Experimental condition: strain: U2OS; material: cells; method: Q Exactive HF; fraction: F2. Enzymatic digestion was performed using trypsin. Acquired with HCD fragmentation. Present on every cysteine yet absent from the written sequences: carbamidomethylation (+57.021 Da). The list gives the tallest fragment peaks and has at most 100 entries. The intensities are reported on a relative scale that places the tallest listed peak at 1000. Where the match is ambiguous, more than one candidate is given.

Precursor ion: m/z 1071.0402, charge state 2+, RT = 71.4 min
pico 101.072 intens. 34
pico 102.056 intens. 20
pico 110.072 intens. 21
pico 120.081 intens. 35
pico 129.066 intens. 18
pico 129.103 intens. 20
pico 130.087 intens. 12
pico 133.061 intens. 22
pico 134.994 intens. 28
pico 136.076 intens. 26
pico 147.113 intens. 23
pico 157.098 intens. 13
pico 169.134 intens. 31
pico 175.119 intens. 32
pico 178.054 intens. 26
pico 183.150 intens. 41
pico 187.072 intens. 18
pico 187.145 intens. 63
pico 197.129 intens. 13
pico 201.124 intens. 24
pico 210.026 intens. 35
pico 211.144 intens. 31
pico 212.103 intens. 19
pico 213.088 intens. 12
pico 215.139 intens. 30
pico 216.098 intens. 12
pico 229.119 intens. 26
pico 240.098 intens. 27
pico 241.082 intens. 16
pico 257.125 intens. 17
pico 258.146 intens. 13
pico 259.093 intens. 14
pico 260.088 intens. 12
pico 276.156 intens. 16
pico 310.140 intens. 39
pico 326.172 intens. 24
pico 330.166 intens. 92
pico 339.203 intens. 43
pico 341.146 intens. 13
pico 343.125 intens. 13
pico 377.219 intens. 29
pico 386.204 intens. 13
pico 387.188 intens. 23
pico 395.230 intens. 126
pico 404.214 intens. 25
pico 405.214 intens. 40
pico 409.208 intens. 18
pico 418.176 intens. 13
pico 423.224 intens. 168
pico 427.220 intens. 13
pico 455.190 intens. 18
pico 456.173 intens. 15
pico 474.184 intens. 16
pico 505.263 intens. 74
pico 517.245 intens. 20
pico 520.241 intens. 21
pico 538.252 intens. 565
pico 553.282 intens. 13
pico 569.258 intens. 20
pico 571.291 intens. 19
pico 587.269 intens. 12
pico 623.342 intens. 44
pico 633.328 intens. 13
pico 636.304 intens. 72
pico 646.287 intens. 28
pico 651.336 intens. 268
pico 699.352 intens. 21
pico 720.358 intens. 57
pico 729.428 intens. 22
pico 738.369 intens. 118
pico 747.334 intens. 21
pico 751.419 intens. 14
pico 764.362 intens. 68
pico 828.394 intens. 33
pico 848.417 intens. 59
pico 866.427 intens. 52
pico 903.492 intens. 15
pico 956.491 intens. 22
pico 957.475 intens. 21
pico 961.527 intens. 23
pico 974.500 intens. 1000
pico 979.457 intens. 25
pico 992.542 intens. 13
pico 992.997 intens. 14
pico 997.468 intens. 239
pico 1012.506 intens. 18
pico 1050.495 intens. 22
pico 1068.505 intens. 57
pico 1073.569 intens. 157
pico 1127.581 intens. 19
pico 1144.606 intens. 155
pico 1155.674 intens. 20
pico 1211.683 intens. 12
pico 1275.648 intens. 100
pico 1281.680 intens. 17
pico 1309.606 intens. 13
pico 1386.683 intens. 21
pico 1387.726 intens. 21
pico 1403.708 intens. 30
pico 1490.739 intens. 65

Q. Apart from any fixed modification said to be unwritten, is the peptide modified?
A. Modified: yes (cyclisation to pyroglutamate on the N-terminus).

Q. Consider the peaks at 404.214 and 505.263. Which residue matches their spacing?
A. The residue matching the gap of 101.049 is threonine (T), residue mass 101.048.

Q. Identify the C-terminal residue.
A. K, that is, lysine.

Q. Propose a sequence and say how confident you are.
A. [-17.0265]-QPTIDLSQMAVPIQMTQEK
Confidence: 99%
Other possibilities: nothing close

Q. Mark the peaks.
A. 147.113 is y1, 276.156 is y2, 404.214 is y3, 505.263 is y4, 636.304 is y5, 764.362 is y6, 974.500 is y8, 1073.569 is y9, 1144.606 is y10, 1275.648 is y11, 1403.708 is y12, 1490.739 is y13, 310.140 is b3, 423.224 is b4, 538.252 is b5, 651.336 is b6, 738.369 is b7, 866.427 is b8, 997.468 is b9, 1068.505 is b10, 129.103 is y1-H2O, 130.087 is y1-NH3, 258.146 is y2-H2O, 386.204 is y3-H2O, 387.188 is y3-NH3, 747.334 is y6-NH3, 956.491 is y8-H2O, 957.475 is y8-NH3, 1127.581 is y10-NH3, 1386.683 is y12-NH3, 405.214 is b4-H2O, 520.241 is b5-H2O, 633.328 is b6-H2O, 720.358 is b7-H2O, 848.417 is b8-H2O, 979.457 is b9-H2O, 1050.495 is b10-H2O, 395.230 is a4, 623.342 is a6, 169.134 is VP-CO internal, 183.150 is PI-CO internal, 187.145 is TI-CO internal, 197.129 is VP internal, 201.124 is LS internal, 211.144 is PI internal, 215.139 is TI internal, 216.098 is SQ internal, 229.119 is ID internal, 330.166 is TID internal, 339.203 is PIQ internal, 418.176 is SQMA internal, 427.220 is PTID internal, 571.291 is PIQMT internal, 699.352 is PIQMTQ internal, 101.072 is Q immonium, 102.056 is E immonium

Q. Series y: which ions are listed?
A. y1, y2, y3, y4, y5, y6, y8, y9, y10, y11, y12 and y13.

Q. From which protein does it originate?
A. BRCA2-interacting transcriptional repressor EMSY (EMSY, Q7Z589), residues 797 to 815.

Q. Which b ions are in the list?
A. b3, b4, b5, b6, b7, b8, b9 and b10.

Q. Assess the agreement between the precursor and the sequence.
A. Referenced to the computed m/z of 1071.0345, the error is +5.3 ppm.